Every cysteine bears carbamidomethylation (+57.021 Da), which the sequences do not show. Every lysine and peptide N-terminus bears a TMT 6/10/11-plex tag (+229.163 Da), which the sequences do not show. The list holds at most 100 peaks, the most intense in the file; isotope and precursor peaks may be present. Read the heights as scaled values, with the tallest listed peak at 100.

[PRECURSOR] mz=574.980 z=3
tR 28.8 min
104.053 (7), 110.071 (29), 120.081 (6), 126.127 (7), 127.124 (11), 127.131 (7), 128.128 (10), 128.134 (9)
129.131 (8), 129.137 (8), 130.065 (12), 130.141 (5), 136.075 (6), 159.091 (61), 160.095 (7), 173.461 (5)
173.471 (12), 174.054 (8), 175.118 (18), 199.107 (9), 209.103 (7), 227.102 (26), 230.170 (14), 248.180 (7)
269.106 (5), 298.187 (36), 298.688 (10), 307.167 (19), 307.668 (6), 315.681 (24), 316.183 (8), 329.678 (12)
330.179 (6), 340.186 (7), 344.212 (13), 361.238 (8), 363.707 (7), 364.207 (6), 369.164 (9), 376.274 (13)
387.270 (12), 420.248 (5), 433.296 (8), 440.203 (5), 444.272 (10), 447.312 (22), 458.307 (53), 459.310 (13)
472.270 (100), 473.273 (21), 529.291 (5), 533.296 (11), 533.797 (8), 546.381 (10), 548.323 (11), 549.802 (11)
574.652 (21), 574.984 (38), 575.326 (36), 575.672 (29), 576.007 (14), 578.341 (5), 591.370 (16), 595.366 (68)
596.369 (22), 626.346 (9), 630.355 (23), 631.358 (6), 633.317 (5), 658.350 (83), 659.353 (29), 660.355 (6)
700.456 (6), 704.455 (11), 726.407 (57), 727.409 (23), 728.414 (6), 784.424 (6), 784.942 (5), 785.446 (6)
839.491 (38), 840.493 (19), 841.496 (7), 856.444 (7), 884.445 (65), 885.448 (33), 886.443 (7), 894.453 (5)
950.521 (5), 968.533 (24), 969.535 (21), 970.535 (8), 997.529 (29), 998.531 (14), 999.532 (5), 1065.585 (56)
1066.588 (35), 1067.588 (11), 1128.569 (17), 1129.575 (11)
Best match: NQWPELMHALVR
P(correct): 99%
Also possible: none found
PTMs: only the fixed ones | Molecular formula: C75[13C]4H124N21[15N]O19S | Matched intensity: 77% | Cleavages seen: 10 of 11 | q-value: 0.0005 | Source protein: Importin-95 (CTHT_0012280, G0S143) | Protein positions: 130-141 | Precursor neutral mass: 1721.918 Da
Fragment matches:
imm M	104.053
imm H	110.071
reporter ion	126.127
reporter ion	127.124
reporter ion	127.131
reporter ion	128.128
reporter ion	128.134
reporter ion	129.131
reporter ion	129.137
reporter ion	130.141
imm W	159.091
imm W 13C	160.095
y1	175.118
internal-PE-28	199.107
internal-HA	209.103
internal-PE	227.102
tag ion	230.170
internal-MH	269.106
y5^2	298.187
y5^2 13C	298.688
internal-PEL	340.186
b1	344.212
y6^2	363.707
y6^2 13C	364.207
y3	387.270
y7^2	420.248
a2	444.272
y4	458.307
y4 13C	459.310
b2	472.270
b2 13C	473.273
y9^2	533.296
y9^2 13C	533.797
prec^3	574.984
y5-17	578.341
y5	595.366
y5 13C	596.369
a3	630.355
a3 13C	631.358
b8^2	633.317
b3	658.350
b3 13C	659.353
b3 13C2	660.355
y6	726.407
y6 13C	727.409
y6 13C2	728.414
y7	839.491
y7 13C	840.493
y7 13C2	841.496
a5	856.444
b5	884.445
b5 13C	885.448
y8-18	950.521
y8	968.533
a6	969.535
a6 13C	970.535
b6	997.529
b6 13C	998.531
b6 13C2	999.532
y9	1065.585
y9 13C	1066.588
y9 13C2	1067.588
b7	1128.569
b7 13C	1129.575

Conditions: The sample was sourced from Thermochaetoides thermophila. Experimental condition: strain: CGMCC 3.17990; material: mycelium; medium: CCM medium; time: 3 days growth; temperature: 30, 50 and 55 °C mixed in one TMT set; fraction: 5. Peptides were produced with trypsin as the protease. MS/MS on Q Exactive Plus, fragmentation by HCD.